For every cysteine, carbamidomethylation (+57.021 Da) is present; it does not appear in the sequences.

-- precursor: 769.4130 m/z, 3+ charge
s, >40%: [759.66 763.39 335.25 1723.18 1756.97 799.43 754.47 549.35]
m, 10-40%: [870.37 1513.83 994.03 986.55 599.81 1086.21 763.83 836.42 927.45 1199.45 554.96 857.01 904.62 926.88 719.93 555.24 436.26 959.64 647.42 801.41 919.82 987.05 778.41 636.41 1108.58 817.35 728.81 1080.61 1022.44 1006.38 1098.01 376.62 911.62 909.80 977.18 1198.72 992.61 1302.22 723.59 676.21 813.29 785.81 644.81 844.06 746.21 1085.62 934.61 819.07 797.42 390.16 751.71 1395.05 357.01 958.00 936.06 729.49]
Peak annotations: 335.25: y(3) +GMK; 436.26: y(4) +T; 549.35: y(5) +L; 636.41: y(6) +S; 799.43: y(7) +Y; 1108.58: y(10) +PVI; 554.96: y(10)++; 390.16: b(3) +IEF; 1085.62: b(9); 1198.72: b(10) +L; 599.81: b(10)++; 754.47: b(13)++ +PVI; 836.42: b(14)++ +Y; 936.06: b(16)++ +SL; 986.55: b(17)++ +T; 1080.61: b(19)++ +GM; 763.39: precursor-H2O+++
Sequences that fit:
1. IEFPNTGYYLPVIYSLTGMK - 99%
PTMs: none; Formula: C110H164N22O30S; Calculated monoisotopic mass: 2305.1704 Da; Error: +20.2 ppm; Intensity explained: 33%; Bond coverage: 9 of 19; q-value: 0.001; Protein match: CO-methylating acetyl-CoA synthase (cdhC, A0A975BGZ4); Protein positions: 37-56; Organism: Desulfonema magnum; Measured neutral mass: 2305.217 Da; Residues whose order the peaks leave open: I1-F3, P4-Y9, P11-I13, G18-M19

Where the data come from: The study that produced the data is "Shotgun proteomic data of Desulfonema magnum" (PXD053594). The specimen is from Desulfonema magnum str. Montpellier. Proteins were subjected to digestion with trypsin. Analysis was carried out on Bruker Daltonics amaZon series. Fragments were measured at unit resolution, so match them within 0.5 m/z.